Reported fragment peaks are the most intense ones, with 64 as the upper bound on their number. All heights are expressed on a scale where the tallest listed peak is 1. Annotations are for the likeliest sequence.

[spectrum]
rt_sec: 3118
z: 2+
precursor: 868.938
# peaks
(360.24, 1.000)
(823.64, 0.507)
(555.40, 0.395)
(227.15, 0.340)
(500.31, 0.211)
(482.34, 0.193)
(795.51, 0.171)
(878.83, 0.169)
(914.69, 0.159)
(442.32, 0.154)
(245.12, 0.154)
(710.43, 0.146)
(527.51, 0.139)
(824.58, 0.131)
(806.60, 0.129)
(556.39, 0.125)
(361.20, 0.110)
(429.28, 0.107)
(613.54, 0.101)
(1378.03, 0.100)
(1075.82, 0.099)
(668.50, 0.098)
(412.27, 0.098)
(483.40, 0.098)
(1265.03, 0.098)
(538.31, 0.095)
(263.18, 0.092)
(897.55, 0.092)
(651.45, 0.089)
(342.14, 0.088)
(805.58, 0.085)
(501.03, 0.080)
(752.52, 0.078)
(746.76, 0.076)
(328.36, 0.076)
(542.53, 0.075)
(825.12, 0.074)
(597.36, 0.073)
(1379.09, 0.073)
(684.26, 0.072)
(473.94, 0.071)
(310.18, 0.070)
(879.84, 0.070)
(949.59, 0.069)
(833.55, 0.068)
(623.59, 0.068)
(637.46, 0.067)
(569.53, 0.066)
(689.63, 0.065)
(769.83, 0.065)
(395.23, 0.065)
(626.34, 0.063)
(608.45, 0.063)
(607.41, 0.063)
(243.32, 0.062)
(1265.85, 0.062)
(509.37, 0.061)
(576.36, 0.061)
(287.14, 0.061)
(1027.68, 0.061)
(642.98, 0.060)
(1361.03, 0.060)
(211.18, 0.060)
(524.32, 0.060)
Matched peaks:
y2-H2O: 245.12
y2: 263.18
y3-H2O: 342.14
y3: 360.24
y3 M+1: 361.20
b4-NH3: 412.27
b4: 429.28
b5-H2O: 482.34
b5: 500.31
b6: 597.36
b7: 710.43
a8: 795.51
b8-H2O: 805.58
b8-NH3: 806.60
b8: 823.64
b8 M+1: 824.58
y8-NH3: 897.55
y8: 914.69
y9: 1027.68
b13-NH3: 1361.03
b13: 1378.03
b13 M+1: 1379.09
Candidate sequences:
1. DANKAPILPTENLPED - high
Modified residues: none | Termini: one end was not made by the enzyme | Order not shown by the fragments: D1-K4, P9-L13, E15-D16

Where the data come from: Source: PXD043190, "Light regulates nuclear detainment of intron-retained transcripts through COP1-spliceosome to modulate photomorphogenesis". Sample organism: Arabidopsis thaliana. Sample conditions: genotype: DCS4 overexpression (Flag tag); treatment: immunoprecipitation bait DCS4 (Flag tag). Proteolysis: trypsin. The fragmentation method was HCD, and the measurements were made on Orbitrap Fusion. Fragment masses are of low resolution, good to about 0.5 m/z.